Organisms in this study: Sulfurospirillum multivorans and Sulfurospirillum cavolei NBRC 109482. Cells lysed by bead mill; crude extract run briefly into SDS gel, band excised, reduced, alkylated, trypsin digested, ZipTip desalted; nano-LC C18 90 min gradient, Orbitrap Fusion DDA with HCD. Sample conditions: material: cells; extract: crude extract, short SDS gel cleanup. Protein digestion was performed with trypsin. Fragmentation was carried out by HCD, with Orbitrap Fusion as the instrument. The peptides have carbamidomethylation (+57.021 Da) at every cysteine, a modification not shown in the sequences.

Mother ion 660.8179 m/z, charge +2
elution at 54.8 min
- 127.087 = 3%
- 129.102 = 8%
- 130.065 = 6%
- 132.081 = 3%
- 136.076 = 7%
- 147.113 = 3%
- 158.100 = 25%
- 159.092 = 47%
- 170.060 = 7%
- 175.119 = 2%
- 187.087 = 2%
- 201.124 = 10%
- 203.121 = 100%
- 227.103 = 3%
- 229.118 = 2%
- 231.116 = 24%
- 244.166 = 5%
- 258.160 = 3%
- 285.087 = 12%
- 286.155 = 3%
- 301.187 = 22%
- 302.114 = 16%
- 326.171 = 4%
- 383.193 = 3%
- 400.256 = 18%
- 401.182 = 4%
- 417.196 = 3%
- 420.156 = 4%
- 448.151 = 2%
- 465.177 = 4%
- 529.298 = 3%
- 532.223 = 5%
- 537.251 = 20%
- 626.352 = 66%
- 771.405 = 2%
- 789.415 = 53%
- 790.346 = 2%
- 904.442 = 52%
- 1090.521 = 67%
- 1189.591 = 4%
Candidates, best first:
  MVWDYPEVGPK, 0.99
Modifications: none
Backbone bonds with an ion: 10 of 10
Fragment ions: y1-H2O (129.102) | immonium Y (136.076) | y1 (147.113) | immonium W (159.092) | internal EV-CO (201.124) | a2 (203.121) | internal PE (227.103) | internal EV (229.118) | b2 (231.116) | y2 (244.166) | internal VW-CO (258.160) | internal VW (286.155) | y3 (301.187) | internal WD (302.114) | internal PEV (326.171) | internal PEVG (383.193) | y4 (400.256) | internal VWD (401.182) | b3 (417.196) | internal WDY (465.177) | y5 (529.298) | b4 (532.223) | y9-NH3++ (537.251) | y6 (626.352) | y7-H2O (771.405) | y7 (789.415) | y8 (904.442) | y9 (1090.521) | y10 (1189.591)